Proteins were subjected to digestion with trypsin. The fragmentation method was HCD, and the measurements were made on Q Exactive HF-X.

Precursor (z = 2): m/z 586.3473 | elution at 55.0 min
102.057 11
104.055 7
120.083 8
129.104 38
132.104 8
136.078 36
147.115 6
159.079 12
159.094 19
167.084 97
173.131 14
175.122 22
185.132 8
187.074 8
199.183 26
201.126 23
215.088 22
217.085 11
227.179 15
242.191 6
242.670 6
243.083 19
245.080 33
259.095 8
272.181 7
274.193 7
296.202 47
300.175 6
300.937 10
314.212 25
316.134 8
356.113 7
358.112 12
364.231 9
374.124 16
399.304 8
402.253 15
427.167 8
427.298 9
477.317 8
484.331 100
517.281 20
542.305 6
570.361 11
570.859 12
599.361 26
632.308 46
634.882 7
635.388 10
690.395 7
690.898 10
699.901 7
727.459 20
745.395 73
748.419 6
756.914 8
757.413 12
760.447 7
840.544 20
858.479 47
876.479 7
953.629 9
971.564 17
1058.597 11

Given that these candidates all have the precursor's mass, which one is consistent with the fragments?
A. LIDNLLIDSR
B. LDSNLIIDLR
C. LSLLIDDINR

LSLLIDDINR, candidate C. Matched ions (b and y): 3 for A, 2 for B and 11 for C.

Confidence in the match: 99%
What each peak is:
173.131  a2
175.122  y1
201.126  b2
296.202  b3-H2O
314.212  b3
399.304  a4
402.253  y3
427.298  b4
517.281  y4
632.308  y5
745.395  y6
858.479  y7
971.564  y8
1058.597  y9